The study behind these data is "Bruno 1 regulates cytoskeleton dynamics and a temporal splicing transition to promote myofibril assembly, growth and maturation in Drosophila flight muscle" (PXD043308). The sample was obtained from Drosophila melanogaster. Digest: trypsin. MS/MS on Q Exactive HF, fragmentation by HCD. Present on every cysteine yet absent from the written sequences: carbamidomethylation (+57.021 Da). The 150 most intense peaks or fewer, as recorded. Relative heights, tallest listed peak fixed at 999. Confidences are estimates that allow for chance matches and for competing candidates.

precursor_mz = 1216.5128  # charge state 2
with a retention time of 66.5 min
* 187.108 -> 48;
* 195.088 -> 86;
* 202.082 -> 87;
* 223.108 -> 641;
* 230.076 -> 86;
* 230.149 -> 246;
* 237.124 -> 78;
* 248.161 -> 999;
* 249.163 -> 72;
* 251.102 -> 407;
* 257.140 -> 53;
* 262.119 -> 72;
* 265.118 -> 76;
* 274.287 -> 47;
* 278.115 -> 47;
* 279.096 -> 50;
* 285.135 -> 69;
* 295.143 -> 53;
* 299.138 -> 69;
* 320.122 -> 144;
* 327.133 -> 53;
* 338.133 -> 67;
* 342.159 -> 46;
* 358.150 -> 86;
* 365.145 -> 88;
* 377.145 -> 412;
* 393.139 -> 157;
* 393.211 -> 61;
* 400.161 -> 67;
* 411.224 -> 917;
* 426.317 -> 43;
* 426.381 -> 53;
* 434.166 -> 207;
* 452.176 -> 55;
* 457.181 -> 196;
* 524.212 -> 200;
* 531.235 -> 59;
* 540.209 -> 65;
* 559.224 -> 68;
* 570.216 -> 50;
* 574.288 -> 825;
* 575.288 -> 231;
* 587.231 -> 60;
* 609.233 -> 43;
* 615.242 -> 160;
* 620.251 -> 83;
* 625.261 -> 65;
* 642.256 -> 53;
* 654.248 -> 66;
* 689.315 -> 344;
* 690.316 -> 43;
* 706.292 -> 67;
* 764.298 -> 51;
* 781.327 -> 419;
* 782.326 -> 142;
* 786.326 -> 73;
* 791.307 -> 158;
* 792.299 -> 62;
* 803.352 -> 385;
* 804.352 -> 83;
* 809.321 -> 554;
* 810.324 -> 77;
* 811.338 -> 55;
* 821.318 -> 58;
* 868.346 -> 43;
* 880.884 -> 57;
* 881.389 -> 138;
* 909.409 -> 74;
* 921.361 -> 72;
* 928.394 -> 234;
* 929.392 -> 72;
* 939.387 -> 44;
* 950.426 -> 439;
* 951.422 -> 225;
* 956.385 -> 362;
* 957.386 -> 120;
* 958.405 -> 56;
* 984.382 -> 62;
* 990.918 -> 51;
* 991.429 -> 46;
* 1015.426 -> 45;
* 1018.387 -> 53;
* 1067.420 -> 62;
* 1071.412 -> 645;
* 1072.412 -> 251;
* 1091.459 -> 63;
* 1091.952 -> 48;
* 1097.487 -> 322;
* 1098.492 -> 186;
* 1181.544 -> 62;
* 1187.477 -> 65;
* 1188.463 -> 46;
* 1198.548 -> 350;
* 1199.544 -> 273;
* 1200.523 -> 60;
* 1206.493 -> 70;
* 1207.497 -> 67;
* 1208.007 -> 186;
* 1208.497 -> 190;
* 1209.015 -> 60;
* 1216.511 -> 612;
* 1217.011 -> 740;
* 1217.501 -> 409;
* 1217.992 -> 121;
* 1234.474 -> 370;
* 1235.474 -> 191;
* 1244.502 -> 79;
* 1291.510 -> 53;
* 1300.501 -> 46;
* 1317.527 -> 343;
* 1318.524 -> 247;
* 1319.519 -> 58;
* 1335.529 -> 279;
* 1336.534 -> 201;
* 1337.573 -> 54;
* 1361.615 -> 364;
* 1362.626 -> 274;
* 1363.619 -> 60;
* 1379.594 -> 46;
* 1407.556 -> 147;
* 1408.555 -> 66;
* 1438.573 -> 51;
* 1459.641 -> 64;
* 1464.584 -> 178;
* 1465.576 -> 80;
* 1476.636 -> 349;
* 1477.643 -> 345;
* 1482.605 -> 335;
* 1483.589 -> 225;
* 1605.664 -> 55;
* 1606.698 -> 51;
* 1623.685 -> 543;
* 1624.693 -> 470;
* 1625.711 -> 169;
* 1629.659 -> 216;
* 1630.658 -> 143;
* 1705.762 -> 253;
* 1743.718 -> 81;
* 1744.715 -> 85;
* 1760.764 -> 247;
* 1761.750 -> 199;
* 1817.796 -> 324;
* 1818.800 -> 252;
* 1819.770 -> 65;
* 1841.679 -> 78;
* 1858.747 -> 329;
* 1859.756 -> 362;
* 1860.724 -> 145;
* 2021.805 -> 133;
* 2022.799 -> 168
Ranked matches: {"SYSNYGHFDYTFFNDYYTK": "secure, 99%"}
Mods: none
Elemental formula: C116H142N24O35
Calculated mass: 2431.0069 Da
Precursor mass error: +1.7 ppm
Matched intensity: 85%
Cleavages seen: 16 of 18
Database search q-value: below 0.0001
Protein match: Larval serum protein 1 beta chain (Lsp1beta, P11996)
Residues: 767-785
Organism: Drosophila melanogaster
Measured neutral mass: 2431.011 Da
Assignments: GH internal at 195.088, SN internal at 202.082, a2 at 223.108, ND internal at 230.076, y2-H2O at 230.149, YT-CO internal at 237.124, y2 at 248.161, y2 isotope at 249.163, b2 at 251.102, HF-CO internal at 257.140, FN internal at 262.119, YT internal at 265.118, NY internal at 278.115, DY internal at 279.096, HF internal at 285.135, FF internal at 295.143, YY-CO internal at 299.138, b3-H2O at 320.122, YY internal at 327.133, b3 at 338.133, GHF internal at 342.159, YGH internal at 358.150, YSN internal at 365.145, FND internal at 377.145, NDY internal at 393.139, y3-H2O at 393.211, HFD internal at 400.161, y3 at 411.224, b4-H2O at 434.166, b4 at 452.176, GHFD internal at 457.181, FFND internal at 524.212, FNDY internal at 540.209, y4 at 574.288, y4 isotope at 575.288, b10-NH3++ at 609.233, b5 at 615.242, b6-H2O at 654.248, y5 at 689.315, y5 isotope at 690.316, a7 at 781.327, a7 isotope at 782.326, y6-NH3 at 786.326, b7-H2O at 791.307, b7-NH3 at 792.299, y6 at 803.352, y6 isotope at 804.352, b7 at 809.321, b7 isotope at 810.324, y13++ at 880.884, y14++ at 909.409, b15-NH3++ at 921.361, a8 at 928.394, a8 isotope at 929.392, y7 at 950.426, y7 isotope at 951.422, b8 at 956.385, b8 isotope at 957.386, y15++ at 990.918, y15++ isotope at 991.429, b9 at 1071.412, b9 isotope at 1072.412, y17++ at 1091.459, y17++ isotope at 1091.952, y8 at 1097.487, y8 isotope at 1098.492, y9 at 1198.548, y9 isotope at 1199.544, a10 at 1206.493, a10 isotope at 1207.497, parent-NH3++ at 1208.007, parent++ at 1216.511, parent++ isotope at 1217.011, b10 at 1234.474, b10 isotope at 1235.474, b11-H2O at 1317.527, b11-H2O isotope at 1318.524, b11-H2O 2nd isotope at 1319.519, b11 at 1335.529, b11 isotope at 1336.534, y10 at 1361.615, y10 isotope at 1362.626, y10 2nd isotope at 1363.619, b12-H2O at 1464.584, b12-H2O isotope at 1465.576, y11 at 1476.636, y11 isotope at 1477.643, b12 at 1482.605, y12-H2O at 1605.664, y12-NH3 at 1606.698, y12 at 1623.685, y12 isotope at 1624.693, b13 at 1629.659, b13 isotope at 1630.658, b14 at 1743.718, b14 isotope at 1744.715, y13 at 1760.764, y14 at 1817.796, y14 isotope at 1818.800, b15-NH3 at 1841.679, b15 at 1858.747, b15 isotope at 1859.756, b16 at 2021.805, b16 isotope at 2022.799